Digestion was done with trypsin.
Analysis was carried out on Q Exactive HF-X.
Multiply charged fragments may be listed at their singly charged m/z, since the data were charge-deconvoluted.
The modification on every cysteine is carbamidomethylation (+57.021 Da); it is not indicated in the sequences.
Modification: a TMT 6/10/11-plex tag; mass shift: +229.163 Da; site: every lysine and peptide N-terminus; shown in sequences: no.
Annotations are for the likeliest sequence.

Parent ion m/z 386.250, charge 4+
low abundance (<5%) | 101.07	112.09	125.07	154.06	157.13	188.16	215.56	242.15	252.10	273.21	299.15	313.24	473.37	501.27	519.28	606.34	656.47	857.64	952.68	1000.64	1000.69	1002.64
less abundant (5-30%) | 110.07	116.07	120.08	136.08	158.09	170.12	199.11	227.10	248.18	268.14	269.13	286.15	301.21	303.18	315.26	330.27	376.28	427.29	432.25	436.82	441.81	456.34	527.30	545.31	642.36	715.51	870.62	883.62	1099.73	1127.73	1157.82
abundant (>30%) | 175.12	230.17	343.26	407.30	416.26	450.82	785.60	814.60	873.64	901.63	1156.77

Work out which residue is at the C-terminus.
Arginine, written R.

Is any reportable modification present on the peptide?
No, none.

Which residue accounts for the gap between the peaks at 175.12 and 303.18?
Delta = 128.06; match: glutamine (Q) (residue mass 128.06).

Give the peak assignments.
175.12 [y1], 303.18 [y2], 416.26 [y3], 545.31 [y4], 642.36 [y5], 343.26 [b1], 456.34 [b2], 407.30 [b3++], 450.82 [b4++], 158.09 [y1-NH3], 286.15 [y2-NH3], 527.30 [y4-H2O], 441.81 [b4-H2O++], 315.26 [a1], 785.60 [a3], 199.11 [int. PE-CO], 227.10 [int. PE], 242.15 [int. IQ], 101.07 [imm(Q)], 112.09 [imm(R-NH3)], 230.17 [whole tag]

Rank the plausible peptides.
  ILKSPEIQR | 99%

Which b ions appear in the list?
b1, b2, b3 and b4.

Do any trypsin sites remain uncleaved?
Yes, 1; the enzyme did not cut after K3.

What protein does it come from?
Large ribosomal subunit protein uL4 (RPL4, P36578), residues 292 to 300.